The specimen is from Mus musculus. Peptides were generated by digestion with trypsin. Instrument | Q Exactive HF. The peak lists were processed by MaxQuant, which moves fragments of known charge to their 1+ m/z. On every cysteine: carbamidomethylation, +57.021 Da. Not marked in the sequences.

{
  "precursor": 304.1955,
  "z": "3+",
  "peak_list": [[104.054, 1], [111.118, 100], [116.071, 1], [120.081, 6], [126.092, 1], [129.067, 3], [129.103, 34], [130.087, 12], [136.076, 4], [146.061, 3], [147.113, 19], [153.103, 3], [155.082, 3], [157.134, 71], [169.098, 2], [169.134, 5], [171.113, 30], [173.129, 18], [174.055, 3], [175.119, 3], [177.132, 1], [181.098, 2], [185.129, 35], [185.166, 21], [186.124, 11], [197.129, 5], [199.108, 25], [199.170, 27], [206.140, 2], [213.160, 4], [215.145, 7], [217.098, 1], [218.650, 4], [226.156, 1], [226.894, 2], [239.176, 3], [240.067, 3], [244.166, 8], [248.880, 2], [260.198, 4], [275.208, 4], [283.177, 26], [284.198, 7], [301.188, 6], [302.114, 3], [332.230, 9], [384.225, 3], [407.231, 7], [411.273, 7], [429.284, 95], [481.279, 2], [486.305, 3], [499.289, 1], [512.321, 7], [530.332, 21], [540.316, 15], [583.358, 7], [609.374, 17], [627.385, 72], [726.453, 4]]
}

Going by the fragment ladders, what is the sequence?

Converting the precursor at m/z 304.1955 (3+) to neutral mass gives 909.565 Da.

The y ions, taken from the C-terminus, build up from water plus a proton (19.018):
y1 147.113: +128.095 = K
y2 275.208: +128.095 = K
y3 332.230: +57.022 = G
y4 429.284: +97.054 = P
y5 530.332: +101.048 = T
y6 627.385: +97.053 = P
y7 726.453: +99.068 = V
The whole peptide (MH+) lies 184.12 above the last y ion, matching possibly A + L/I (order not shown)

The b ions, taken from the N-terminus, build up from a proton (1.007):
b2 185.129: +184.122 = possibly A + L/I (order not shown)
b3 284.198: +99.069 = V

From these steps alone: [184.122 Da]VPTPGKK.

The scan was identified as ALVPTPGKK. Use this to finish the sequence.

AL accounts for the 184.122 gap (calc. 184.121).
The peptide's calculated mass is 909.565 Da.

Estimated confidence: confident
Peak labels: 129.103 (y1-18), 130.087 (y1-17), 147.113 (y1), 155.082 (int. PG), 157.134 (a2), 169.134 (int. VP-28), 171.113 (int. PT-28), 181.098 (int. PT-18), 185.129 (b2), 185.166 (int. LV-28), 186.124 (int. GK), 197.129 (int. VP), 199.108 (int. PT), 213.160 (int. LV), 215.145 (y4^2), 275.208 (y2), 283.177 (int. PGK), 284.198 (b3), 332.230 (y3), 384.225 (int. TPGK), 411.273 (y4-18), 429.284 (y4), 481.279 (int. PTPGK), 512.321 (y5-18), 530.332 (y5), 609.374 (y6-18), 627.385 (y6), 726.453 (y7)